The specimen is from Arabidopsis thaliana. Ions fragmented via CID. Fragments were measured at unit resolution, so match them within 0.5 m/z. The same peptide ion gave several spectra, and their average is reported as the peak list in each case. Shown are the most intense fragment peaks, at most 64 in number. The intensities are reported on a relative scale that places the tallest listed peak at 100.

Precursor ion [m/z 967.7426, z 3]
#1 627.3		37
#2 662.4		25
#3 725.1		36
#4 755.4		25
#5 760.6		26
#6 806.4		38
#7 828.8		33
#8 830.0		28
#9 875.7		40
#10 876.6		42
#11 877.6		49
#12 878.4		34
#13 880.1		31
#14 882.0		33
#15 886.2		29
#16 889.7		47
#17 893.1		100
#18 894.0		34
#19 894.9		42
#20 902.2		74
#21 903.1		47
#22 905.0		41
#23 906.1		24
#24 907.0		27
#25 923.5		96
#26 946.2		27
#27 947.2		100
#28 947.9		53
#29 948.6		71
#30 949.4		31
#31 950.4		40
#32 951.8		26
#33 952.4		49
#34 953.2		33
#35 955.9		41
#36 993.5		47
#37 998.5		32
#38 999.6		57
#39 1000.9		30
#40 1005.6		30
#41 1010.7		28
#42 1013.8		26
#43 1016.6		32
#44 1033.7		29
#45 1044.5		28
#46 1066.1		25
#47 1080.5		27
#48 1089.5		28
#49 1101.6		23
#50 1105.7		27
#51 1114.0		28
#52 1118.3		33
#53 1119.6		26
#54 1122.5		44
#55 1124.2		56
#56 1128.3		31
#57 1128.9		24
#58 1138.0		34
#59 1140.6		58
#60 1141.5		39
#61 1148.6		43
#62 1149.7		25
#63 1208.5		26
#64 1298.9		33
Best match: [+28.0313]-RSFLLDDASDGNES[+79.9663]GTEEDQSAFM[+15.9949]K[+28.0313] (confidence 0.50) / [+28.0313]-RSFLLDDASDGNESGT[+79.9663]EEDQSAFM[+15.9949]K[+28.0313] (confidence 0.45)
Same sequence; the site is what is uncertain.
Protein: AT-rich interactive domain-containing protein 3 (ARID3, Q940Y3)
Taxon: Arabidopsis thaliana
Fragment matches, assuming the first: 627.3 (y5+), 755.4 (y6+), 999.6 (y8+), 877.6 (y15++), 760.6 (b6+), 1033.7 (b9+), 1148.6 (b10+), 725.1 (b13++), 1016.6 (b18++), 1138.0 (b20++), 886.2 (y16-H3PO4++), 1149.7 (b10+ isotope)